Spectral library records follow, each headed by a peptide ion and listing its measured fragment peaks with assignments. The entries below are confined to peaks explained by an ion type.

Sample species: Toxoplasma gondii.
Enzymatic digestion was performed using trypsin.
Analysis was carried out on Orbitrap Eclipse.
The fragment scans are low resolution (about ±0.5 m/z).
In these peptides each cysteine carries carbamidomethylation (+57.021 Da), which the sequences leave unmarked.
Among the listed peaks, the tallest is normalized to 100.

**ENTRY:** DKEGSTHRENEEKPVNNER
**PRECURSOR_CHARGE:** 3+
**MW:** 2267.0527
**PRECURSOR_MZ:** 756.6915
# M/Z,Intensity (%),annotation
1013.33,100,y17 2+
948.83,90,y16 2+
920.11,22,y15 2+
876.65,35,y14 2+
856.53,10,y7
770.83,17,b13 2+
737.23,11,b7-H2O
729.46,31,y6 isotope
728.47,70,y6
718.60,100,y18 3+
707.03,25,b12 2+
679.27,17,y11 2+
675.84,52,y17 3+
642.12,63,b11 2+
615.11,10,y10 2+
373.22,18,b3
364.82,9,y6 2+
244.13,11,b2
226.15,10,b2-H2O
175.10,21,y1
Probability: 99%

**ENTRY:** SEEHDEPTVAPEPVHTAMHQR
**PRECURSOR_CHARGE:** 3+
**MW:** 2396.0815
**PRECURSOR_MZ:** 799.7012
# M/Z,Intensity (%),annotation
1321.73,16,b12
1303.78,41,y11 isotope
1302.76,48,y11
1096.52,31,b10 isotope
1095.58,48,b10
1076.66,45,y9
1025.50,15,b9 isotope
1024.57,22,b9
1006.55,17,b9-H2O
958.36,27,y17 2+
925.53,16,b8
907.45,21,b8-H2O
900.73,15,y16 2+
881.50,24,y7 isotope
880.56,45,y7
836.32,63,y15 2+
744.50,24,y6 isotope
743.51,62,y6
727.40,62,b6
687.60,40,y12 2+
685.04,25,y18 3+
652.14,67,y11 2+
642.48,33,y5
598.30,36,b5
539.01,100,y9 2+
503.81,16,b9-H2O 2+
483.22,19,b4
175.19,17,y1
110.08,32,imm(H)
Probability: 99%

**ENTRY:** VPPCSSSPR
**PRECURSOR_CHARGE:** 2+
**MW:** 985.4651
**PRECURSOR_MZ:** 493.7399
# M/Z,Intensity (%),annotation
888.48,2,y8 isotope
887.49,3,y8
791.43,22,y7 isotope
790.43,61,y7
694.30,3,y6 isotope
693.36,7,y6
533.36,5,y5
485.06,13,precursor-H2O 2+
444.34,100,y8 2+
395.77,21,y7 2+
347.30,3,y6 2+
272.17,3,y2
197.12,10,b2
175.13,5,y1
169.15,17,a2
Probability: 99%

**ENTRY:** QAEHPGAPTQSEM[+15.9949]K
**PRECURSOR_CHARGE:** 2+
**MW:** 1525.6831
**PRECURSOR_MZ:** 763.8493
# M/Z,Intensity (%),annotation
1062.58,11,y10 isotope
1061.62,27,y10
837.51,4,y7 isotope
836.51,9,y7
755.21,100,precursor-H2O 2+
692.50,4,b7 isotope
691.44,6,b7
674.39,8,b7-NH3
673.47,6,b7-H2O
620.53,12,b6
599.84,8,y11 2+
510.37,4,y4
466.30,11,b4
450.22,4,b4-NH3 isotope
449.23,14,b4-NH3
448.36,6,b4-H2O
438.24,4,a4
329.23,4,b3
294.20,6,y2
129.13,4,y1-H2O
110.02,9,imm(H)
Probability: 99%

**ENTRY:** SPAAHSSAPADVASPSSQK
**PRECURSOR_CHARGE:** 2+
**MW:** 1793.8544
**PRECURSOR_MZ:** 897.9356
# M/Z,Intensity (%),annotation
1332.88,32,y14 isotope
1331.84,45,y14
1244.67,22,y13
1162.58,25,b13
1157.64,21,y12
1086.64,71,y11
992.55,25,b11
888.99,30,precursor-H2O 2+
854.62,38,y18 2+
803.50,33,y8
735.23,46,y15 2+
709.40,54,b8
691.38,45,b8-H2O
638.27,37,b7
633.37,54,y6
551.34,22,b6
546.30,100,y5
523.33,21,a6
464.21,25,b5
446.23,28,b5-H2O
436.27,36,a5
257.13,36,y2-H2O
256.16,21,b3
110.04,28,imm(H)
Probability: 99%